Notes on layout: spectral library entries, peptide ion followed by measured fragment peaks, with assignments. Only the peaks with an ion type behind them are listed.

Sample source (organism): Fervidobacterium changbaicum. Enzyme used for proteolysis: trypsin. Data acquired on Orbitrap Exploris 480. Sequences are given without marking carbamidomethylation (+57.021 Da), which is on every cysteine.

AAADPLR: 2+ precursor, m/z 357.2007
mz:143.081 ab:0.522 b2, mz:158.093 ab:0.037 y1-NH3, mz:175.119 ab:0.293 y1, mz:186.124 ab:0.028 a3,
mz:214.118 ab:0.043 b3, mz:258.107 ab:0.033 internal-AAD, mz:288.201 ab:0.031 y2, mz:367.244 ab:0.034 y3-H2O,
mz:368.228 ab:0.069 y3-NH3, mz:385.255 ab:1.000 y3, mz:500.281 ab:0.121 y4, mz:571.319 ab:0.305 y5
P(correct): 0.99

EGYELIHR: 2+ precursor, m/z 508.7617
mz:129.114 ab:0.041 immonium R, mz:136.076 ab:1.000 immonium Y, mz:158.093 ab:0.039 y1-NH3, mz:169.061 ab:0.105 b2-H2O,
mz:175.119 ab:0.572 y1, mz:187.071 ab:0.079 b2, mz:193.097 ab:0.080 internal-GY-CO, mz:221.093 ab:0.039 internal-GY,
mz:293.113 ab:0.145 internal-YE, mz:295.150 ab:0.050 y2-NH3, mz:312.178 ab:0.337 y2, mz:325.193 ab:0.066 y5-H2O++,
mz:332.124 ab:0.105 b3-H2O, mz:350.134 ab:0.051 b3, mz:425.261 ab:0.379 y3, mz:461.163 ab:0.126 b4-H2O,
mz:499.757 ab:0.111 p-H2O++, mz:538.346 ab:0.383 y4, mz:649.377 ab:0.085 y5-H2O, mz:667.389 ab:0.369 y5,
mz:830.453 ab:0.087 y6
P(correct): 0.99

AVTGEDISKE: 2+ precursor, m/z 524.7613
mz:143.118 ab:1.000 a2, mz:148.060 ab:0.056 y1, mz:171.113 ab:0.337 b2, mz:276.155 ab:0.128 y2,
mz:288.118 ab:0.038 internal-TGE, mz:363.187 ab:0.202 y3, mz:403.145 ab:0.129 internal-TGED, mz:476.270 ab:0.047 y4,
mz:516.242 ab:0.106 p-NH3++, mz:591.298 ab:0.047 y5, mz:720.339 ab:0.054 y6, mz:777.363 ab:0.200 y7,
mz:860.405 ab:0.038 y8-H2O, mz:878.409 ab:0.394 y8
P(correct): 0.99

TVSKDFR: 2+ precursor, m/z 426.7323
mz:120.081 ab:0.273 immonium F, mz:157.108 ab:0.372 y1-H2O, mz:158.093 ab:0.104 y1-NH3, mz:173.128 ab:1.000 a2,
mz:175.119 ab:0.482 y1, mz:183.113 ab:0.114 b2-H2O, mz:201.124 ab:0.217 b2, mz:322.187 ab:0.573 y2,
mz:326.674 ab:0.071 y5++, mz:437.218 ab:0.108 y3, mz:531.274 ab:0.060 b5, mz:565.306 ab:0.062 y4,
mz:652.340 ab:0.654 y5
P(correct): 0.95